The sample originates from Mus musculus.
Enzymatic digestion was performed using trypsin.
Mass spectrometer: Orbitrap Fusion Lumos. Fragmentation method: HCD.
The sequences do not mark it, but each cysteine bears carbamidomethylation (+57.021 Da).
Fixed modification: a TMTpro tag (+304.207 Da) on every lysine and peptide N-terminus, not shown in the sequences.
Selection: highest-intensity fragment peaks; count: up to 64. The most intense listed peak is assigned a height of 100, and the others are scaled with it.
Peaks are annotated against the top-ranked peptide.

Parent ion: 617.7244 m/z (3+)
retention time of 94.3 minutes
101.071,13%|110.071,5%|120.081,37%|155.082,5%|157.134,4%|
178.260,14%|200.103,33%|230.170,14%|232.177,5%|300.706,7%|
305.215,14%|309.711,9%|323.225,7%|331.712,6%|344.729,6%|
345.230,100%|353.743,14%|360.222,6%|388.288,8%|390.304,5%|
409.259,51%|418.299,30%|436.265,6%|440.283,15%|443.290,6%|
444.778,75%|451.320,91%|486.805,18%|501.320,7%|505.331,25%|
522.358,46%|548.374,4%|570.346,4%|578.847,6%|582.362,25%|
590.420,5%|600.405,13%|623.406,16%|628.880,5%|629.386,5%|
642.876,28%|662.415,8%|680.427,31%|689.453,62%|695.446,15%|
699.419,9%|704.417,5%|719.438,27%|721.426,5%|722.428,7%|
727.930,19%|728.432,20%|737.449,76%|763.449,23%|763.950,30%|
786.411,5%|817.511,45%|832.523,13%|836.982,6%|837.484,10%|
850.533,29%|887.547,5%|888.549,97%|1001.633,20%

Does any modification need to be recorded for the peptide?
The answer is no.

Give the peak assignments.
y1 +K: 451.320
y2 +A: 522.358
y3 +T: 623.406
y4 +G: 680.427
y5 +G: 737.449
y6 +L: 850.533
b1 +I: 418.299
b2 +S: 505.331
b4 +IA: 689.453
b5 +Q: 817.511
b6 +A: 888.549
b7 +I: 1001.633
y4-H2O: 662.415
y4-H2O^2+: 331.712
y5-H2O: 719.438
y5-H2O^2+: 360.222
y6-H2O: 832.523
b3-H2O: 600.405
a1: 390.304
a3: 590.420
internal-AQ: 200.103
imm(Q): 101.071
intact tag: 305.215

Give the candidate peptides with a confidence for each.
ISIAQAILGGTAK
Estimated probability: 99%

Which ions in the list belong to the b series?
b1, b2, b4, b5, b6 and b7.

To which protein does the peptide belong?
DnaJ homolog subfamily A member 3, mitochondrial (Dnaja3, Q99M87), residues 352 to 364.

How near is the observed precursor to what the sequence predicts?
Since the calculated m/z is 617.7235, the error works out to +1.5 ppm.

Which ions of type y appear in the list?
y1, y2, y3, y4, y5 and y6.